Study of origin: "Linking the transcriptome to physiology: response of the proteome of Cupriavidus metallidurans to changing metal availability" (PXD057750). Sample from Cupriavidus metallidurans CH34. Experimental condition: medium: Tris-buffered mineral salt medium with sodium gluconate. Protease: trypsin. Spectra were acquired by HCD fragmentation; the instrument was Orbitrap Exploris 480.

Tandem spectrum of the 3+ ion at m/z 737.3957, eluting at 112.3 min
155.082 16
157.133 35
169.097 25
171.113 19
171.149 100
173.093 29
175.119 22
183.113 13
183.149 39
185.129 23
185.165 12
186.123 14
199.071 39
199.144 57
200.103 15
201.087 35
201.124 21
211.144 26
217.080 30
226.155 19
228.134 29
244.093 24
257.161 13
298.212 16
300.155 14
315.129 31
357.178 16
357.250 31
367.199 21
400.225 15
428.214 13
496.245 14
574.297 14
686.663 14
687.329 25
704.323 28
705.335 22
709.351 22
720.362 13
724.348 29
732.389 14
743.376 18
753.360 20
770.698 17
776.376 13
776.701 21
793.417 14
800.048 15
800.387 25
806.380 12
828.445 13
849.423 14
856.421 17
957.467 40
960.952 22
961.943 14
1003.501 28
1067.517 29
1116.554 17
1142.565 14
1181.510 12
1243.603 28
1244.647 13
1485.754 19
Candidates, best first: {"VVINEAVELTK[+57.0215]TFGGVEGYK": "possible, 40%"}
Neutral mass: 2209.165 Da
Annotated peaks: 367.199 (y3), 496.245 (y4), 709.351 (y7), 856.421 (y8), 957.467 (y9), 1142.565 (y10), 1485.754 (y13), 743.376 (y13++), 828.445 (y15++), 199.144 (b2), 171.149 (a2), 300.155 (internal-EAV), 315.129 (internal-NEA), 357.178 (internal-INE), 428.214 (internal-INEA)